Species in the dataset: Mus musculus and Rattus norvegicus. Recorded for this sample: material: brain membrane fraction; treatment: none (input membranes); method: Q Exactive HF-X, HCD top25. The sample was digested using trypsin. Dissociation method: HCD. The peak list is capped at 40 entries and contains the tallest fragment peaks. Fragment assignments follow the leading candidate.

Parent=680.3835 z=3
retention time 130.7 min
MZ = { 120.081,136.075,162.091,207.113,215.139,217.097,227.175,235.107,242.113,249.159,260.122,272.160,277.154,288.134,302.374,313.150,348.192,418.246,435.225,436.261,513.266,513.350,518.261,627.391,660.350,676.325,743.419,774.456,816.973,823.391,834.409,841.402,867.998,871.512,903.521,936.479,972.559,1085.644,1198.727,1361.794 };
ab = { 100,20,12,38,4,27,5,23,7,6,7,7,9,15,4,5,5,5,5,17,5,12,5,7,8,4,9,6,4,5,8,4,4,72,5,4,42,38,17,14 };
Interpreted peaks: y4 = 513.350, y5 = 627.391, y6 = 774.456, y7 = 871.512, y7++ = 436.261, y8 = 972.559, y9 = 1085.644, y10 = 1198.727, y11 = 1361.794, y14++ = 816.973, b2 = 235.107, b8 = 841.402, b2-H2O = 217.097, b3-H2O = 288.134, b8-H2O = 823.391, b9-H2O = 936.479, a2 = 207.113, internal-LT = 215.139, internal-IL = 227.175, internal-SAT-H2O = 242.113, internal-LY-CO = 249.159, internal-SAT = 260.122, internal-SAL = 272.160, internal-LY = 277.154, internal-ALY = 348.192, internal-SALY = 435.225, imm. F = 120.081, imm. Y = 136.075
ID: FSATSALYILTPFNPLRK
Confidence: tentative, 50%
Competing matches: FSATSALYILTPFNPIRK [tentative, 50%]
I/L variants: identical fragment masses.
Measured neutral mass: 2038.129 Da